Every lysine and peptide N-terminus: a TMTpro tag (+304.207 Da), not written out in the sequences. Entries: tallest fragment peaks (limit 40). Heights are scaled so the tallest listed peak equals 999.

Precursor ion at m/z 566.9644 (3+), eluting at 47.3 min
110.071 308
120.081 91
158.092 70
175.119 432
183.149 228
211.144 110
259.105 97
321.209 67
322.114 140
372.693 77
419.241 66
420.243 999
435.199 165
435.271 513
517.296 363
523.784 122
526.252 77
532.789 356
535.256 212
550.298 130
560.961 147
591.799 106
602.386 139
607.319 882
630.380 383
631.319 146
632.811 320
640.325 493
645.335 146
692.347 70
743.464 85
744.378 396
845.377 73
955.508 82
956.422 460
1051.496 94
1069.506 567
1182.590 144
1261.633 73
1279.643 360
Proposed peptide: DPLLD[Dehydrated]DHGDFIR
Estimated probability: 0.45
Close rivals: DPLLDD[Dehydrated]HGDFIR (0.45)
From protein: Unconventional myosin-VI (Myo6, Q64331)
Residues: 308-319
Organism: Mus musculus
Observed mass: 1697.871 Da
Fragment matches under the best match: 420.243 (b1); 607.319 (y5); 1069.506 (y9); 435.271 (y3); 640.325 (y11^2); 956.422 (y8); 175.119 (y1); 744.378 (y6); 630.380 (b3); 517.296 (b2); 1279.643 (y11); 632.811 (b9^2); 110.071 (immonium H); 183.149 (int(PL-CO)); 535.256 (y9^2); 560.961 (precursor-H2O^3); 631.319 (y11-H2O^2); 1182.590 (y10); 602.386 (a3); 550.298 (y4); 211.144 (int(PL)); 591.799 (y10^2); 1051.496 (y9-H2O); 120.081 (immonium F); 743.464 (b4); 955.508 (b6); 372.693 (y6^2); 526.252 (y9-H2O^2); 1261.633 (y11-H2O); 158.092 (y1-NH3)

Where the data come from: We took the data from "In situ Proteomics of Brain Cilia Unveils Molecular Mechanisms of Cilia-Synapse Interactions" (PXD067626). Source organism: Mus musculus. Sample conditions: extract: streptavidin-enriched biotinylated proteins; fraction: fraction 2. The sample was digested using trypsin. Peptide fragmentation: HCD.